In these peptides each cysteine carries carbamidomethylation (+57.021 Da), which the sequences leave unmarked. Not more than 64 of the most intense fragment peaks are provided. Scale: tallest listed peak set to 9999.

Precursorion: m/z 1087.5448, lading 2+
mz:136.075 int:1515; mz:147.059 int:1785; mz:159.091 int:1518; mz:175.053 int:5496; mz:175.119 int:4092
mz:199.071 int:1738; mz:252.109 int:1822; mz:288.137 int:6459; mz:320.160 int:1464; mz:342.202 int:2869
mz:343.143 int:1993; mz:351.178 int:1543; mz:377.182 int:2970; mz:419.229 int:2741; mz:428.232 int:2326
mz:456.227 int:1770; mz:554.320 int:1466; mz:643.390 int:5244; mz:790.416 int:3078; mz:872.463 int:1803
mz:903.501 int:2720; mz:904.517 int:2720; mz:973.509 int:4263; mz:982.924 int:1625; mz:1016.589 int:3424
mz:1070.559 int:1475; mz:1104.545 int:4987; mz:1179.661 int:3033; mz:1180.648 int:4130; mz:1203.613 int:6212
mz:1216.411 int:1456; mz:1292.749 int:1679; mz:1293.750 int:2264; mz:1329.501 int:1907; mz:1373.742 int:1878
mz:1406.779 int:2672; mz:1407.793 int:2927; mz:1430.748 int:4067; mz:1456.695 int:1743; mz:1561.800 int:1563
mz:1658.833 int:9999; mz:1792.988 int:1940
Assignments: 147.059 -> a1, 175.053 -> b1, 175.119 -> y1, 288.137 -> b2, 342.202 -> internal LLD, 343.143 -> internal PMGG, 456.227 -> internal PMGGI, 643.390 -> y6, 872.463 -> y8, 973.509 -> y9, 1104.545 -> y10, 1203.613 -> y11, 1430.748 -> y14, 1561.800 -> y15, 1658.833 -> y16
Top hit: [Carbamyl]-MLLDPMGGIVMTNDGNAILR
Estimated probability: 99%
Elemental formula: C91H156N26O29S3
Calculated mass: 2173.0694 Da
Error: +2.6 ppm
Bond coverage: 11 of 19
Source protein: T-complex protein 1 subunit gamma (CCT3, P49368)
Position in protein: 49-68
Residues whose order the peaks leave open: L3-D4, G7-I9, N13-D14, G15-L19

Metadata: Sample source (organism): Homo sapiens. For digestion, trypsin was used. Fragmentation type: HCD.